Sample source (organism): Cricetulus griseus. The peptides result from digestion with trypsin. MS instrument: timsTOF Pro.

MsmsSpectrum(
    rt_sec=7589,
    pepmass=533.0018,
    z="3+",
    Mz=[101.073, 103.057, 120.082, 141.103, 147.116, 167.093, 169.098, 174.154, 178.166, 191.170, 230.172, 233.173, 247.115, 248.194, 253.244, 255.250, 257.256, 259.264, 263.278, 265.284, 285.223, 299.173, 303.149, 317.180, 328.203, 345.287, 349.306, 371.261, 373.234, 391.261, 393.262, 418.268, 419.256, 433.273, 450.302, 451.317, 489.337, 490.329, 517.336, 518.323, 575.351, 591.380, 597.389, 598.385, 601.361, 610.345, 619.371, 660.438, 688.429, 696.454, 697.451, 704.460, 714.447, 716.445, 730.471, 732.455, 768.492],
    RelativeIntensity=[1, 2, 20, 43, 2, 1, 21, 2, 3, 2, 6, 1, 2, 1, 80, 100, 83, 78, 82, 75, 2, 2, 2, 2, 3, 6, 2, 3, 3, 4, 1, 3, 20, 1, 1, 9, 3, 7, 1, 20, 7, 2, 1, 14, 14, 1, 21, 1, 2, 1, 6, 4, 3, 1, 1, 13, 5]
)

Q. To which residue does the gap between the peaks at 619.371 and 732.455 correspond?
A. The residue matching the gap of 113.084 is leucine or isoleucine (L/I), residue mass 113.084.

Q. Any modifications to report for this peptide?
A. Yes. What should be reported: a TMTpro tag on the N-terminus and a TMTpro tag on K9.

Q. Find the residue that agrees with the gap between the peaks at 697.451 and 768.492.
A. Gap 71.041: alanine (A), residue mass 71.037.

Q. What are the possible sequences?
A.
1. [+304.2071]-NVTLPAVFK[+304.2071], probability 99%

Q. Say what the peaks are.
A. imm F at 120.082; a1 at 391.261; b1 at 419.256; y5²⁺ at 433.273; y1 at 451.317; a2 at 490.329; b2 at 518.323; a3 at 591.380; y2 at 598.385; b3-H2O at 601.361; b3 at 619.371; y3 at 697.451; a4 at 704.460; b4-H2O at 714.447; b4 at 732.455; y4 at 768.492

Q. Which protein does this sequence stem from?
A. Lactase-like protein (I79_006744, G3H8N4), residues 393 to 401 (other genes whose proteins hold it: 1).